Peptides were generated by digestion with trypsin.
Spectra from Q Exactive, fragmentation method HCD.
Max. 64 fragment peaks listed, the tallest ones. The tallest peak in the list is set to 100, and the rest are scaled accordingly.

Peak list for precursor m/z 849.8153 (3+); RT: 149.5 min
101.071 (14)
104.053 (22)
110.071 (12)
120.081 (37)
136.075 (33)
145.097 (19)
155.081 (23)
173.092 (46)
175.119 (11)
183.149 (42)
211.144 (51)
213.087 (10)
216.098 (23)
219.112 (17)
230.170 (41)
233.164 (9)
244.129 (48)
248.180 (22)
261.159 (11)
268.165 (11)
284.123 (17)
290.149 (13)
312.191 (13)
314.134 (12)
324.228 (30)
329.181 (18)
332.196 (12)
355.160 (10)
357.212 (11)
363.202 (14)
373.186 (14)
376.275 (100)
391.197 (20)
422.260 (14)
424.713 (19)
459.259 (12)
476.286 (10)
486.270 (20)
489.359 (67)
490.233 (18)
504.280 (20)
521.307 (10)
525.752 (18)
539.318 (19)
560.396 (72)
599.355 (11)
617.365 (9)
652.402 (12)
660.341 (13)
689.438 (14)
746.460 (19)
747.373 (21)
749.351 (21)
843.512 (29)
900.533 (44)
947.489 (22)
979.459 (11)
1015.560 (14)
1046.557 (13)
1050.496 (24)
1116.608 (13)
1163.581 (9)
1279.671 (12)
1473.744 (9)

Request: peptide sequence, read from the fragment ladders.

The neutral mass of the precursor (m/z 849.8153, 3+) is 2546.424 Da.

The y series is read from the C-terminus and starts from water plus a proton (19.018):
y1 376.275: +357.257 = K(+229.16)
y2 489.359: +113.084 = L/I
y3 560.396: +71.037 = A
y4 689.438: +129.042 = E
y5 746.460: +57.022 = G
y6 843.512: +97.052 = P
y7 900.533: +57.021 = G
y8 1015.560: +115.027 = D
y9 1116.608: +101.048 = T
y10 1279.671: +163.063 = Y
Mass difference, last y ion to MH+: 1267.76 = a stretch that the mass alone does not identify

Reading the b ions from the N-terminus, with a proton (1.007) as the start:
b2 173.092: +172.085 = a gap that may be A + T (this step gives no order)
b3 244.129: +71.037 = A
b4 391.197: +147.068 = F
b5 504.280: +113.083 = L/I
b6 617.365: +113.085 = L/I

Joining the ladders at b 617.365 and y 1279.671: 651.40 = a stretch that the mass alone does not identify

What the steps support is [172.085]AFLL[651.40]YTDGPGEALK[+229.1629]; they leave the rest open. L = Leu or Ile.

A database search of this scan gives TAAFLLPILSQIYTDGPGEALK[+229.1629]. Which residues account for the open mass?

TA accounts for the 172.085 gap (calc. 172.085).
PILSQI accounts for the 651.40 gap (calc. 651.396).
Whole peptide: calculated 2546.420 Da, measured 2546.424.

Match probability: 0.99
Peak annotations:
- 101.071: immonium Q
- 120.081: immonium F
- 136.075: immonium Y
- 145.097: a2
- 155.081: b2-H2O
- 173.092: b2
- 183.149: internal LP-CO
- 211.144: internal LP
- 216.098: internal SQ
- 219.112: internal AF
- 230.170: intact tag
- 233.164: internal FL-CO
- 244.129: b3
- 261.159: internal FL
- 284.123: internal PGE
- 290.149: internal AAF
- 324.228: internal LLP
- 329.181: internal LSQ
- 332.196: internal AFL
- 355.160: internal PGEA
- 363.202: a4
- 373.186: b4-H2O
- 376.275: y1
- 391.197: b4
- 422.260: y6²⁺
- 476.286: a5
- 486.270: b5-H2O
- 489.359: y2
- 504.280: b5
- 539.318: internal PILSQ
- 560.396: y3
- 599.355: b6-H2O
- 617.365: b6
- 652.402: internal PILSQI
- 689.438: y4
- 746.460: y5
- 843.512: y6
- 900.533: y7
- 1015.560: y8
- 1116.608: y9
- 1279.671: y10